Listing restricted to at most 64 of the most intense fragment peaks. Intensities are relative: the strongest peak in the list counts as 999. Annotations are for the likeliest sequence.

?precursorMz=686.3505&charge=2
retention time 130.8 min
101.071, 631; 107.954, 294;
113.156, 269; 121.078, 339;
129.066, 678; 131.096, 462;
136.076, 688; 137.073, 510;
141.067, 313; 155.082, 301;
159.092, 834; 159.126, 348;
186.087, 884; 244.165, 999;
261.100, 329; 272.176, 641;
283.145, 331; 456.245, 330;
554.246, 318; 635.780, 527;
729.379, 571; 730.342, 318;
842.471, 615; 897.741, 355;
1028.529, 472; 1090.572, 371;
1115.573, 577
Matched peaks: [(244.165, "y2 +PK"), (729.379, "y6"), (1115.573, "y9 +SWI"), (129.066, "b2 +GA"), (186.087, "b3 +G"), (101.071, "a2"), (159.092, "immonium W")]
Suggested sequence: GAGASWIQLDEPK
Estimated confidence: 0.99
Lower-ranked matches: -
Modified residues: none; Calculated mass: 1370.6830 Da; Intensity explained: 39%; Source protein: 5-methyltetrahydropteroyltriglutamate--homocysteine S-methyltransferase (LOC112295027, A9RWS2); Protein positions: 197-209; Taxon: Physcomitrium patens; Order taken from the database: G1-A2, S5-I7, Q8-E11, P12-K13

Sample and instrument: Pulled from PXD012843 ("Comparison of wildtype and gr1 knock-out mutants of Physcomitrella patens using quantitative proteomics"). Species of origin: Physcomitrium patens. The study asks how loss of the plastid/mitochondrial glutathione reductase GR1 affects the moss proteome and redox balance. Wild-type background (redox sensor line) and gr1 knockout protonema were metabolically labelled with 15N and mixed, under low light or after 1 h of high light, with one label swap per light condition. The sample: material: protonema; treatment: high light; time: 1 h; mixed genotypes: wild type background (plastid roGFP2 sensor line) and gr1 knockout. Proteins were cut into peptides with trypsin. The measurements used Q Exactive as the mass spectrometer and HCD for fragmentation.